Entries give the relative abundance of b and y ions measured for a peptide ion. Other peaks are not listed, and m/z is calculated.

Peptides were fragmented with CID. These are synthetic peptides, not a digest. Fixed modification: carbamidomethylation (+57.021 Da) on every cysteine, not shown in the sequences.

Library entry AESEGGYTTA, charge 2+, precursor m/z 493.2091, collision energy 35
191.103 ... 0.18 <y2>
201.087 ... 0.23 <b2>
288.119 ... 0.09 <b3>
292.150 ... 0.55 <y3>
417.162 ... 0.34 <b4>
455.214 ... 0.65 <y4>
474.183 ... 0.16 <b5>
512.235 ... 0.08 <y5>
531.205 ... 0.54 <b6>
569.257 ... 0.38 <y6>
694.268 ... 1.00 <b7>
698.299 ... 0.13 <y7>
785.331 ... 0.12 <y8>
795.316 ... 0.23 <b8>
896.363 ... 0.20 <b9>

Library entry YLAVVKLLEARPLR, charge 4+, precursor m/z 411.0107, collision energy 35
175.119 ... 0.01 <y1>
181.124 ... 0.01 <y4^3>
193.132 ... 0.01 <y3^2>
271.182 ... 0.01 <y4^2>
277.155 ... 0.25 <b2>
285.512 ... 0.01 <y7^3>
288.203 ... 0.01 <y2>
306.701 ... 0.55 <y5^2>
323.206 ... 0.04 <y8^3>
337.715 ... 0.01 <b6^2>
348.192 ... 0.03 <b3>
365.905 ... 0.02 <y9^3>
371.222 ... 0.05 <y6^2>
385.256 ... 0.01 <y3>
394.257 ... 0.01 <b7^2>
419.596 ... 0.01 <b11^3>
427.764 ... 0.06 <y7^2>
447.260 ... 0.02 <b4>
484.306 ... 0.15 <y8^2>
489.641 ... 0.01 <b13^3>
493.324 ... 1.00 <y13^3>
515.321 ... 0.05 <b9^2>
546.329 ... 0.02 <b5>
548.353 ... 0.08 <y9^2>
550.839 ... 0.01 <b10^2>
597.888 ... 0.08 <y10^2>
612.394 ... 0.01 <y5>
647.422 ... 0.01 <y11^2>
674.424 ... 0.01 <b6>
677.416 ... 0.01 <b12^2>
739.482 ... 0.01 <y13^2>
787.508 ... 0.01 <b7>
900.592 ... 0.01 <b8>
1029.634 ... 0.01 <b9>
1100.671 ... 0.01 <b10>

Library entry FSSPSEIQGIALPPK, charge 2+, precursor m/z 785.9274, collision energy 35
235.108 ... 0.01 <b2>
244.166 ... 0.04 <y2>
322.140 ... 0.01 <b3>
341.218 ... 0.71 <y3>
348.226 ... 0.01 <y7^2>
419.193 ... 0.01 <b4>
454.302 ... 0.09 <y4>
506.225 ... 0.01 <b5>
525.340 ... 0.11 <y5>
576.835 ... 0.01 <y11^2>
625.361 ... 1.00 <y12^2>
635.267 ... 0.03 <b6>
638.424 ... 0.02 <y6>
668.877 ... 0.64 <y13^2>
695.445 ... 0.19 <y7>
712.393 ... 0.05 <y14^2>
748.351 ... 0.06 <b7>
823.504 ... 0.20 <y8>
876.410 ... 0.05 <b8>
933.431 ... 0.01 <b9>
936.588 ... 0.16 <y9>
1046.515 ... 0.06 <b10>
1065.630 ... 0.08 <y10>
1117.552 ... 0.07 <b11>
1152.662 ... 0.05 <y11>
1230.636 ... 0.55 <b12>
1249.715 ... 0.12 <y12>
1327.689 ... 0.01 <b13>
1336.747 ... 0.03 <y13>
1423.779 ... 0.01 <y14>
1424.742 ... 0.01 <b14>

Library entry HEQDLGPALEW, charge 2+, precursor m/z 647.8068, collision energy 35
205.097 ... 0.27 <y1>
267.109 ... 0.01 <b2>
312.143 ... 0.02 <b5^2>
334.140 ... 0.24 <y2>
389.180 ... 0.04 <b7^2>
395.167 ... 0.06 <b3>
424.698 ... 0.07 <b8^2>
447.224 ... 0.14 <y3>
481.241 ... 0.25 <b9^2>
510.194 ... 0.11 <b4>
518.261 ... 0.07 <y4>
545.762 ... 1.00 <b10^2>
615.314 ... 0.24 <y5>
623.278 ... 0.70 <b5>
672.335 ... 0.52 <y6>
680.300 ... 0.20 <b6>
777.353 ... 0.05 <b7>
785.419 ... 0.07 <y7>
848.390 ... 0.29 <b8>
900.446 ... 0.03 <y8>
961.474 ... 0.83 <b9>
1028.505 ... 0.01 <y9>
1090.516 ... 0.85 <b10>

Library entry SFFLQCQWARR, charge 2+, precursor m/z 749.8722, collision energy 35
235.108 ... 0.34 <b2>
331.220 ... 0.07 <y2>
382.176 ... 0.90 <b3>
402.257 ... 0.07 <y3>
438.716 ... 0.08 <y6^2>
495.260 ... 0.23 <b4>
502.746 ... 0.32 <y7^2>
588.336 ... 0.15 <y4>
623.319 ... 0.11 <b5>
632.822 ... 0.57 <y9^2>
662.816 ... 0.29 <b10^2>
706.356 ... 0.50 <y10^2>
716.395 ... 0.11 <y5>
783.349 ... 0.12 <b6>
876.426 ... 0.20 <y6>
911.408 ... 0.09 <b7>
1004.484 ... 0.19 <y7>
1097.487 ... 0.10 <b8>
1117.568 ... 0.01 <y8>
1168.524 ... 0.09 <b9>
1264.637 ... 0.02 <y9>
1324.625 ... 1.00 <b10>

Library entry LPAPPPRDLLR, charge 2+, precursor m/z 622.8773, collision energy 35
175.119 ... 0.02 <y1>
211.144 ... 0.04 <b2>
282.181 ... 0.03 <b3>
288.203 ... 0.05 <y2>
336.711 ... 0.01 <y5^2>
365.224 ... 0.01 <b7^2>
379.234 ... 0.02 <b4>
385.238 ... 0.02 <y6^2>
401.287 ... 0.70 <y3>
433.764 ... 0.02 <y7^2>
476.287 ... 0.02 <b5>
482.290 ... 1.00 <y8^2>
516.314 ... 0.37 <y4>
517.809 ... 0.26 <y9^2>
535.821 ... 0.04 <b10^2>
566.335 ... 0.45 <y10^2>
573.340 ... 0.01 <b6>
672.415 ... 0.01 <y5>
729.441 ... 0.05 <b7>
769.468 ... 0.02 <y6>
844.468 ... 0.88 <b8>
866.521 ... 0.04 <y7>
957.552 ... 0.06 <b9>
963.573 ... 0.09 <y8>
1034.611 ... 0.05 <y9>
1070.636 ... 0.35 <b10>
1131.663 ... 0.01 <y10>

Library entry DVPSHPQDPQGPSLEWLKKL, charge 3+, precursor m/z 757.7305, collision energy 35
215.103 ... 0.01 <b2>
251.192 ... 0.01 <y4^2>
260.197 ... 0.06 <y2>
312.155 ... 0.01 <b3>
317.153 ... 0.01 <b6^2>
344.231 ... 0.03 <y5^2>
381.182 ... 0.01 <b7^2>
388.292 ... 0.04 <y3>
399.187 ... 0.01 <b4>
465.295 ... 0.02 <y7^2>
487.222 ... 0.02 <b9^2>
501.376 ... 0.05 <y4>
536.246 ... 0.07 <b5>
551.252 ... 0.05 <b10^2>
557.337 ... 0.08 <y9^2>
579.762 ... 0.08 <b11^2>
585.848 ... 0.10 <y10^2>
628.289 ... 0.07 <b12^2>
633.299 ... 0.41 <b6>
649.877 ... 0.04 <y11^2>
671.805 ... 0.07 <b13^2>
698.403 ... 1.00 <y12^2>
728.347 ... 0.04 <b14^2>
761.358 ... 0.04 <b7>
792.868 ... 0.03 <b15^2>
816.498 ... 0.07 <y6>
819.946 ... 0.01 <y14^2>
868.473 ... 0.59 <y15^2>
876.385 ... 0.59 <b8>
885.908 ... 0.10 <b16^2>
929.582 ... 0.07 <y7>
937.002 ... 0.07 <y16^2>
942.450 ... 0.10 <b17^2>
973.437 ... 0.05 <b9>
980.518 ... 0.07 <y17^2>
1006.497 ... 0.19 <b18^2>
1016.614 ... 0.03 <y8>
1029.044 ... 0.61 <y18^2>
1070.545 ... 0.16 <b19^2>
1101.496 ... 0.10 <b10>
1113.667 ... 0.07 <y9>
1158.517 ... 0.05 <b11>
1170.688 ... 0.07 <y10>
1255.570 ... 0.02 <b12>
1298.747 ... 0.01 <y11>
1342.602 ... 0.01 <b13>
1395.799 ... 0.07 <y12>
1455.686 ... 0.01 <b14>
1510.826 ... 0.01 <y13>
1584.729 ... 0.01 <b15>
1735.938 ... 0.01 <y15>
1883.892 ... 0.01 <b17>

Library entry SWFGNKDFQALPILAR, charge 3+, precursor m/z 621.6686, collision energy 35
175.119 ... 0.01 <y1>
246.156 ... 0.04 <y2>
274.119 ... 0.11 <b2>
285.192 ... 0.13 <y5^2>
341.734 ... 0.02 <y6^2>
359.240 ... 0.03 <y3>
360.677 ... 0.01 <b6^2>
377.253 ... 0.01 <y7^2>
418.190 ... 0.01 <b7^2>
421.187 ... 0.03 <b3>
441.282 ... 0.01 <y8^2>
472.324 ... 0.03 <y4>
478.208 ... 0.01 <b4>
491.725 ... 0.04 <b8^2>
514.816 ... 0.01 <y9^2>
555.754 ... 0.16 <b9^2>
569.377 ... 1.00 <y5>
572.330 ... 0.01 <y10^2>
591.272 ... 0.36 <b10^2>
592.251 ... 0.08 <b5>
647.814 ... 0.65 <b11^2>
682.461 ... 0.09 <y6>
693.399 ... 0.01 <y12^2>
696.341 ... 0.01 <b12^2>
720.346 ... 0.04 <b6>
721.909 ... 0.10 <y13^2>
752.883 ... 0.01 <b13^2>
753.498 ... 0.13 <y7>
795.444 ... 0.74 <y14^2>
809.425 ... 0.03 <b14^2>
835.373 ... 0.01 <b7>
844.943 ... 0.01 <b15^2>
881.557 ... 0.01 <y8>
982.442 ... 0.05 <b8>
1028.625 ... 0.01 <y9>
1110.500 ... 0.01 <b9>
1181.537 ... 0.03 <b10>
1294.621 ... 0.06 <b11>

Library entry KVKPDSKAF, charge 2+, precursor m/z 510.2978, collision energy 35
166.086 ... 0.05 <y1>
228.171 ... 0.12 <b2>
237.123 ... 0.07 <y2>
356.266 ... 0.15 <b3>
392.240 ... 0.29 <b7^2>
396.716 ... 0.13 <y7^2>
427.758 ... 1.00 <b8^2>
446.250 ... 0.09 <y8^2>
452.250 ... 0.36 <y4>
453.318 ... 0.13 <b4>
567.277 ... 0.01 <y5>
568.345 ... 0.35 <b5>
655.377 ... 0.03 <b6>
664.330 ... 0.47 <y6>
783.472 ... 0.24 <b7>
792.425 ... 0.17 <y7>
854.509 ... 0.03 <b8>
891.493 ... 0.15 <y8>

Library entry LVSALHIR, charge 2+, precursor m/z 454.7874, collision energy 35
175.119 ... 0.03 <y1>
213.160 ... 0.16 <b2>
269.677 ... 0.03 <y4^2>
288.203 ... 0.06 <y2>
300.192 ... 0.03 <b3>
305.195 ... 0.01 <y5^2>
348.711 ... 0.70 <y6^2>
371.229 ... 0.02 <b4>
398.245 ... 0.13 <y7^2>
425.262 ... 0.17 <y3>
484.313 ... 0.02 <b5>
538.346 ... 0.13 <y4>
609.383 ... 0.09 <y5>
621.372 ... 0.05 <b6>
696.415 ... 1.00 <y6>
734.456 ... 0.04 <b7>
795.484 ... 0.02 <y7>

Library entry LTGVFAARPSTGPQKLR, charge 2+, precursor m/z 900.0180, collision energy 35
272.160 ... 0.01 <b3>
288.203 ... 0.01 <y2>
371.229 ... 0.03 <b4>
416.298 ... 0.03 <y3>
457.266 ... 0.01 <b9^2>
518.297 ... 0.02 <b5>
544.357 ... 0.04 <y4>
551.306 ... 0.01 <b11^2>
570.336 ... 0.03 <y10^2>
579.817 ... 0.01 <b12^2>
589.334 ... 0.03 <b6>
605.854 ... 0.04 <y11^2>
628.343 ... 0.01 <b13^2>
641.373 ... 0.09 <y12^2>
641.409 ... 0.09 <y5>
660.372 ... 0.03 <b7>
692.373 ... 0.01 <b14^2>
698.431 ... 0.15 <y6>
714.907 ... 0.08 <y13^2>
756.420 ... 0.05 <b15^2>
764.441 ... 0.06 <y14^2>
792.952 ... 0.09 <y15^2>
799.478 ... 0.15 <y7>
812.962 ... 0.15 <b16^2>
816.473 ... 0.35 <b8>
843.476 ... 0.08 <y16^2>
886.510 ... 0.04 <y8>
913.525 ... 0.01 <b9>
983.563 ... 1.00 <y9>
1000.557 ... 0.03 <b10>
1101.605 ... 0.05 <b11>
1139.664 ... 0.01 <y10>
1158.627 ... 0.07 <b12>
1210.702 ... 0.02 <y11>
1255.679 ... 0.02 <b13>
1281.739 ... 0.02 <y12>
1383.738 ... 0.08 <b14>
1428.807 ... 0.01 <y13>
1511.833 ... 0.07 <b15>
1527.875 ... 0.01 <y14>
1624.917 ... 0.22 <b16>

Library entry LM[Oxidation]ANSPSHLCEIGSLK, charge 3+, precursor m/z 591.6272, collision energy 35
260.197 ... 0.01 <y2>
261.127 ... 0.04 <b2>
323.692 ... 0.01 <y6^2>
332.164 ... 0.02 <b3>
347.229 ... 0.01 <y3>
403.707 ... 0.01 <y7^2>
404.250 ... 0.01 <y4>
427.695 ... 0.01 <b8^2>
446.207 ... 0.01 <b4>
460.250 ... 0.01 <y8^2>
484.237 ... 0.02 <b9^2>
517.334 ... 0.02 <y5>
528.779 ... 0.01 <y9^2>
533.239 ... 0.01 <b5>
564.252 ... 0.08 <b10^2>
572.295 ... 0.01 <y10^2>
620.821 ... 0.09 <y11^2>
628.774 ... 0.02 <b11^2>
646.377 ... 0.01 <y6>
664.337 ... 0.10 <y12^2>
713.826 ... 0.01 <b13^2>
717.324 ... 0.01 <b7>
721.359 ... 0.14 <y13^2>
756.877 ... 1.00 <y14^2>
757.342 ... 1.00 <b14^2>
806.408 ... 0.03 <y7>
813.884 ... 0.01 <b15^2>
830.395 ... 0.11 <y15^2>
854.383 ... 0.01 <b8>
919.492 ... 0.01 <y8>
967.467 ... 0.01 <b9>
1056.551 ... 0.01 <y9>
1127.497 ... 0.01 <b10>
1143.583 ... 0.01 <y10>
1240.635 ... 0.01 <y11>
1256.540 ... 0.01 <b11>
1327.667 ... 0.01 <y12>
1513.677 ... 0.01 <b14>

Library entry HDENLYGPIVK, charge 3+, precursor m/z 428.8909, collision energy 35
127.050 ... 0.01 <b2^2>
147.113 ... 0.03 <y1>
180.136 ... 0.01 <y3^2>
191.572 ... 0.01 <b3^2>
228.663 ... 0.04 <y4^2>
246.181 ... 0.02 <y2>
248.593 ... 0.02 <b4^2>
253.093 ... 0.01 <b2>
257.173 ... 0.06 <y5^2>
305.135 ... 0.40 <b5^2>
338.705 ... 0.66 <y6^2>
359.265 ... 0.01 <y3>
382.136 ... 0.02 <b3>
386.667 ... 0.37 <b6^2>
395.247 ... 0.06 <y7^2>
415.177 ... 0.09 <b7^2>
452.269 ... 0.01 <y8^2>
456.318 ... 0.09 <y4>
463.704 ... 0.01 <b8^2>
496.179 ... 0.72 <b4>
513.340 ... 1.00 <y5>
520.246 ... 0.05 <b9^2>
569.780 ... 0.07 <b10^2>
574.303 ... 0.01 <y10^2>
609.263 ... 0.77 <b5>
676.403 ... 0.87 <y6>
772.326 ... 0.02 <b6>
789.487 ... 0.01 <y7>
829.348 ... 0.01 <b7>
926.400 ... 0.01 <b8>
1039.484 ... 0.01 <b9>

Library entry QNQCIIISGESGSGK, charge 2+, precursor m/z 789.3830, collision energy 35
243.109 ... 0.02 <b2>
291.166 ... 0.01 <y3>
311.146 ... 0.02 <y7^2>
348.188 ... 0.02 <y4>
371.167 ... 0.02 <b3>
411.204 ... 0.01 <y9^2>
435.220 ... 0.01 <y5>
524.288 ... 0.04 <y11^2>
531.198 ... 0.09 <b4>
564.262 ... 0.01 <y6>
604.303 ... 0.04 <y12^2>
621.284 ... 0.03 <y7>
644.282 ... 0.13 <b5>
668.332 ... 0.08 <y13^2>
708.316 ... 0.08 <y8>
725.354 ... 0.36 <y14^2>
757.366 ... 1.00 <b6>
821.400 ... 0.15 <y9>
870.450 ... 0.02 <b7>
934.484 ... 0.31 <y10>
957.482 ... 0.05 <b8>
1014.504 ... 0.06 <b9>
1047.568 ... 0.07 <y11>
1143.546 ... 0.02 <b10>
1207.599 ... 0.02 <y12>
1230.578 ... 0.03 <b11>
1287.600 ... 0.02 <b12>
1335.657 ... 0.05 <y13>
1374.632 ... 0.02 <b13>
1431.653 ... 0.08 <b14>
1449.700 ... 0.04 <y14>